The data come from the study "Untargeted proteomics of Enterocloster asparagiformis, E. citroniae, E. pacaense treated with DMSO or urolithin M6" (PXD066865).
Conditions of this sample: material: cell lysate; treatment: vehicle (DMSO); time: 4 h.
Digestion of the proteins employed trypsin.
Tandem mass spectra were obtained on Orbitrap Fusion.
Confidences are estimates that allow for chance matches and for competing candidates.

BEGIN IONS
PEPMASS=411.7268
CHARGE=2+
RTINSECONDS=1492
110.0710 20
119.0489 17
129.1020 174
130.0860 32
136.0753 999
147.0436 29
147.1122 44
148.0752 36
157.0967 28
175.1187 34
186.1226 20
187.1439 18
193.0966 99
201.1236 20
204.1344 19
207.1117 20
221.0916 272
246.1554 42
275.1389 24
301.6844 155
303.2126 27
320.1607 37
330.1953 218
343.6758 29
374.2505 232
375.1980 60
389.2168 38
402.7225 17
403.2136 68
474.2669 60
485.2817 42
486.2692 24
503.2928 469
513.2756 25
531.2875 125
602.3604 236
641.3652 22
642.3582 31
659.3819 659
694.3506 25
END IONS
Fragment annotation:
147.1122 → y1+
303.2126 → y2+
374.2505 → y3+
503.2928 → y4+
602.3604 → y5+
301.6844 → y5++
659.3819 → y6+
330.1953 → y6++
221.0916 → b2+
320.1607 → b3+
129.1020 → y1-H2O+
130.0860 → y1-NH3+
485.2817 → y4-H2O+
486.2692 → y4-NH3+
641.3652 → y6-H2O+
642.3582 → y6-NH3+
193.0966 → a2+
402.7225 → prec-H2O++
403.2136 → prec-NH3++
157.0967 → int. GV
136.0753 → Imm-Y
Possible peptides:
1) YGVEARK (0.99)
Elemental formula: C36H59N11O11 | Matched intensity: 85% | Bond coverage: 6 of 6